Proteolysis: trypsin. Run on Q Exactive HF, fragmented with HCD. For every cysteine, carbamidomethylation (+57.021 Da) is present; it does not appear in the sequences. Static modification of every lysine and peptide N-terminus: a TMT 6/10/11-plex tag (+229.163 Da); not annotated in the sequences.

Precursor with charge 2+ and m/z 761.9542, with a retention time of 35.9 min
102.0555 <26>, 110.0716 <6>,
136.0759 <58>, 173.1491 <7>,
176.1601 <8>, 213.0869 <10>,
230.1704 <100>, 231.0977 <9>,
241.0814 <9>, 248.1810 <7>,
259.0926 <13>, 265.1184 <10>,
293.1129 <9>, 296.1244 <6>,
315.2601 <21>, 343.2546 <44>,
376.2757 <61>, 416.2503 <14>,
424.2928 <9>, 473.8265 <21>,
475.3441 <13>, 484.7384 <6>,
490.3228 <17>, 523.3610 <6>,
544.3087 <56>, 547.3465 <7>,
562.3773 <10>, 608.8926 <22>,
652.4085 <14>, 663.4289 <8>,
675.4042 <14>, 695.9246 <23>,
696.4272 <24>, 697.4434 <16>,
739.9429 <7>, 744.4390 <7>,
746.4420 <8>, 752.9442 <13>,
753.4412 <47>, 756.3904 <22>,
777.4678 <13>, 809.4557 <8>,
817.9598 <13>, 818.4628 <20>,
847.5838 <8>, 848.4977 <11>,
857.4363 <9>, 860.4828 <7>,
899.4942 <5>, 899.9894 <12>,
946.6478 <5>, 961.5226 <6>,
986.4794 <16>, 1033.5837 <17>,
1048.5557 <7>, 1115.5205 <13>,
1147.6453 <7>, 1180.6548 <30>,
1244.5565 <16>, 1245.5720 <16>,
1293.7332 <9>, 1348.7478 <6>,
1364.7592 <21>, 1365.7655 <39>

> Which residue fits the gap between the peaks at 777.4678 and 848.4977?
The spacing comes out at 71.0299. That corresponds to alanine (A), residue mass 71.0371.

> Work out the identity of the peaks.
mz,ion
230.1704,cleaved tag
376.2757,y(1)
753.4412,precursor-NH3^2
343.2546,b(1)
1180.6548,y(9)
315.2601,a(1)
1033.5837,y(8)
490.3228,b(2)
675.4042,b(4)
752.9442,precursor-H2O^2
475.3441,y(2)
777.4678,y(5)
848.4977,y(6)
562.3773,y(3)
746.4420,b(5)
663.4289,y(4)
860.4828,b(6)
1048.5557,b(8)
547.3465,b(3)
961.5226,b(7)

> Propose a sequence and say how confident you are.
IFGQANTSVK (near certain, 99%)
Likely co-fragmented peptide: WQPDTEEEYEDSSGNVVNKK, 4+, precursor 761.14. Ions: b(2) 544.3087, b(4) 756.3904, b(5) 857.4363, y(4) 946.6478, b(6) 986.4794, b(7) 1115.5205, b(8) 1244.5565